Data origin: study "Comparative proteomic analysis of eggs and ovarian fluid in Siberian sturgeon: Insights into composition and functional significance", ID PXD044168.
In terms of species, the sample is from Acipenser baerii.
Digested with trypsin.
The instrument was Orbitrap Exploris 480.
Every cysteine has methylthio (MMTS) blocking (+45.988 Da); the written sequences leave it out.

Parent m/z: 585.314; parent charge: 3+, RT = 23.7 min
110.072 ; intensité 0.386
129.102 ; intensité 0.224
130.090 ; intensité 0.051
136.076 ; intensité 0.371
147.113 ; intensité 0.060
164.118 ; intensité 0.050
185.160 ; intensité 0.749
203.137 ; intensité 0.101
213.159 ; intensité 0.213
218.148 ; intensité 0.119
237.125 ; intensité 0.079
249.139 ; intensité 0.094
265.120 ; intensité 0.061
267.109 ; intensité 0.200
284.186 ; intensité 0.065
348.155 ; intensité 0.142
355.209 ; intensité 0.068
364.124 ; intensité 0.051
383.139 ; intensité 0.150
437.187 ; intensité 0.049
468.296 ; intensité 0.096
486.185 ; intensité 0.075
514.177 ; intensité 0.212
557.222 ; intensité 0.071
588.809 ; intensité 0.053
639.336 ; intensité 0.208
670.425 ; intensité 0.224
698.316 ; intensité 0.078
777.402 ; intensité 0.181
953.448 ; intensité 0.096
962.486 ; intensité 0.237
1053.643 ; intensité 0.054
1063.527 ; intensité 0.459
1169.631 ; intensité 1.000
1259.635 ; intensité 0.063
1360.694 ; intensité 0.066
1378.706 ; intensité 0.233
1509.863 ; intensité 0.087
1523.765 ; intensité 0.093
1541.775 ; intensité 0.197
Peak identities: 110.072 imm H | 129.102 y1-H2O | 136.076 imm Y | 147.113 y1 | 213.159 b2 | 218.148 y2 | 237.125 int(YT-CO) | 265.120 int(YT) | 355.209 y3 | 468.296 y4 | 588.809 y11^2 | 639.336 y12^2 | 777.402 y7 | 962.486 y9 | 1063.527 y10 | 1259.635 y12-H2O | 1360.694 y13-H2O | 1378.706 y13 | 1523.765 y14-H2O | 1541.775 y14
Matches: {"VLYTTLTGQHGDIHAK": "very high"}
Formula: C78H124N22O24
Monoisotopic mass: 1752.9159 Da
Bonds covered: 11 of 15
Observed mass: 1752.920 Da